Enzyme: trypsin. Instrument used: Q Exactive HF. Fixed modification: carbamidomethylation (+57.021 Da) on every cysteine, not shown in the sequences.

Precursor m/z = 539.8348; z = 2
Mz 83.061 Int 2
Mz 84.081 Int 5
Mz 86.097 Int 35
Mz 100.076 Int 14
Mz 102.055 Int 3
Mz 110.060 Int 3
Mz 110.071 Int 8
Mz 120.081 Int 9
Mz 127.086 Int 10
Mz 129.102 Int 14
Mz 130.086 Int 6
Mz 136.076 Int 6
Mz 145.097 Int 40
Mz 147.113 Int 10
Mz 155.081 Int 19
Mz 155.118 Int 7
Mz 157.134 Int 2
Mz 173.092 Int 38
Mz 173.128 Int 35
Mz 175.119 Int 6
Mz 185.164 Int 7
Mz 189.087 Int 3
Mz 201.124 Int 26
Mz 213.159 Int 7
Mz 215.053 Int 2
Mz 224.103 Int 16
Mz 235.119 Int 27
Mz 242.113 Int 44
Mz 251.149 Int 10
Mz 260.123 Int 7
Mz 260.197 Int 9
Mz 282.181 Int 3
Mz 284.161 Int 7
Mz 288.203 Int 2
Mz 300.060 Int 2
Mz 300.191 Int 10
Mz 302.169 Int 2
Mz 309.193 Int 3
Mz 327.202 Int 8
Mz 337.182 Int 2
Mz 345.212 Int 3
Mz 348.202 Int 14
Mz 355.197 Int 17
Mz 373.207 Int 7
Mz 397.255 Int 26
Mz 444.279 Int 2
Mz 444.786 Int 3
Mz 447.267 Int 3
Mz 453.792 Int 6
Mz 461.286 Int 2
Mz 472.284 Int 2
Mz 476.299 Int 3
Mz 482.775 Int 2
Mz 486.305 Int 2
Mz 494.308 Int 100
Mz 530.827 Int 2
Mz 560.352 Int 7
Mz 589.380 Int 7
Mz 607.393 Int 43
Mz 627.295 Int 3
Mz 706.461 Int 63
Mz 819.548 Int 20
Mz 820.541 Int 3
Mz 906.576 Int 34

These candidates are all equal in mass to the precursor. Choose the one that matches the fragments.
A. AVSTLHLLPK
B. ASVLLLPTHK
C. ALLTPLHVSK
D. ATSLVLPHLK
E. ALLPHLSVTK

Option D. The number of matched b and y ions is 3 for A, 1 for B, 1 for C, 12 for D and 1 for E.

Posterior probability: 0.99
Labelled peaks:
* 84.081 = immonium K-17
* 86.097 = immonium L/I
* 110.071 = immonium H
* 129.102 = y1-18
* 130.086 = y1-17
* 145.097 = a2
* 147.113 = y1
* 155.081 = b2-18
* 173.092 = b2
* 173.128 = int. SL-28
* 185.164 = int. LV-28
* 189.087 = int. TS
* 201.124 = int. SL
* 213.159 = int. LV
* 235.119 = int. PH
* 242.113 = b3-18
* 251.149 = int. HL
* 260.123 = b3
* 260.197 = y2
* 282.181 = int. SLV-18
* 284.161 = int. TSL-18
* 300.191 = int. SLV
* 302.169 = int. TSL
* 345.212 = a4
* 348.202 = int. LPH
* 355.197 = b4-18
* 373.207 = b4
* 397.255 = y3
* 444.786 = y8-18(2+)
* 453.792 = y8(2+)
* 461.286 = int. LPHL
* 476.299 = y4-18
* 494.308 = y4
* 530.827 = prec-18(2+)
* 607.393 = y5
* 706.461 = y6
* 819.548 = y7
* 906.576 = y8